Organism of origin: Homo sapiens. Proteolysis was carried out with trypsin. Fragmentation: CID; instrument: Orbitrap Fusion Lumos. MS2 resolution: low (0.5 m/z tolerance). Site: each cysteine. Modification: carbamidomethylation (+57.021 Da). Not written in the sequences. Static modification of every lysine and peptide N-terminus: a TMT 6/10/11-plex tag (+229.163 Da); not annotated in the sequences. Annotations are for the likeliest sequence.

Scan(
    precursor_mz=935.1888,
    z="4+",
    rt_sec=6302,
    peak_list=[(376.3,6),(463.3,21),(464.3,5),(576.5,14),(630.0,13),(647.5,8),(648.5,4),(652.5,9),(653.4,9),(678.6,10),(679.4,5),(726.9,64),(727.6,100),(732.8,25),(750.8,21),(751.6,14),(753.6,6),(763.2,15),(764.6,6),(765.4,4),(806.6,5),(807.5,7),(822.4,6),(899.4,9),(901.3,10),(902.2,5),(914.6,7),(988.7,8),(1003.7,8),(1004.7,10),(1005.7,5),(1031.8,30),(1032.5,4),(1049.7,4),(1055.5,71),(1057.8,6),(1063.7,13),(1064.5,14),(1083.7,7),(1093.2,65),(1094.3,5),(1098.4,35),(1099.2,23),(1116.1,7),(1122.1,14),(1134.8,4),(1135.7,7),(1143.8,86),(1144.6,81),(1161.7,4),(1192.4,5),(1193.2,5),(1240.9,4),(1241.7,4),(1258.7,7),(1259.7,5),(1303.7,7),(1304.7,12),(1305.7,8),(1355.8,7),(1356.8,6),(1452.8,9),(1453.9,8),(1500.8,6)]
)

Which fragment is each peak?
376.3 -> y1 | 463.3 -> y2 | 576.5 -> y3 | 647.5 -> y4 | 1064.5 -> y7 | 1161.7 -> y8 | 1258.7 -> y9 | 630.0 -> y9 2+ | 1355.8 -> y10 | 678.6 -> y10 2+ | 1452.8 -> y11 | 726.9 -> y11 2+ | 1303.7 -> y19 2+ | 764.6 -> b11 2+ | 1063.7 -> b15 2+ | 1143.8 -> b16 2+ | 1192.4 -> b17 2+ | 1241.7 -> y9-NH3 | 464.3 -> y2 iso1 | 648.5 -> y4 iso1 | 1259.7 -> y9 iso1 | 1356.8 -> y10 iso1 | 1453.9 -> y11 iso1

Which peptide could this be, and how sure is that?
{"TLTHEHLAM(+15.99)TFDCCYCPPPPCQEAISK": 0.99}

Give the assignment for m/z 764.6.
m/z 764.6 represents b11 2+, namely the first 11 residues (TLTHEHLAMTF), charge 2+.

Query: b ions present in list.
b11, b15, b16 and b17.

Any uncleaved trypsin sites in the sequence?
No site was missed.